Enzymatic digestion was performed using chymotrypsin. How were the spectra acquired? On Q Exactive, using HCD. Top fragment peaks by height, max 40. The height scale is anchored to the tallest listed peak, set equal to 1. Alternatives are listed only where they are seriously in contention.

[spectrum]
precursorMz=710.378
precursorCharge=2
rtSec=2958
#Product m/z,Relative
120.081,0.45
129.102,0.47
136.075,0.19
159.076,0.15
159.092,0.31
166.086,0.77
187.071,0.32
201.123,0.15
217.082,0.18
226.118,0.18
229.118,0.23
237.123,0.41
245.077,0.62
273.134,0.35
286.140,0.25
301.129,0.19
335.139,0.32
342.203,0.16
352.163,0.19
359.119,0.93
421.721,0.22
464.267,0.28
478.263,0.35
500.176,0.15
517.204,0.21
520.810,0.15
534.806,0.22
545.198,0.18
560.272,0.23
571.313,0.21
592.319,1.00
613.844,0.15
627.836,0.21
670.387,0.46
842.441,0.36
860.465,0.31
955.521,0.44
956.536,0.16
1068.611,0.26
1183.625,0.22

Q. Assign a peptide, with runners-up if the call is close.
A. NKKEAVGDLLDAF
Confidence in the match: 98%
Competing matches: none in contention

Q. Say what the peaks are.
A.
m/z 166.086: y1
m/z 237.123: y2
m/z 571.313: b5
m/z 670.387: b6
m/z 842.441: b8
m/z 421.721: b8^2
m/z 955.521: b9
m/z 478.263: b9^2
m/z 1068.611: b10
m/z 534.806: b10^2
m/z 1183.625: b11
m/z 592.319: b11^2
m/z 627.836: b12^2
m/z 226.118: b2-NH3
m/z 159.076: internal DA-CO
m/z 187.071: internal DA
m/z 201.123: internal DL-CO
m/z 229.118: internal DL
m/z 286.140: internal GDL
m/z 342.203: internal DLL
m/z 120.081: imm. F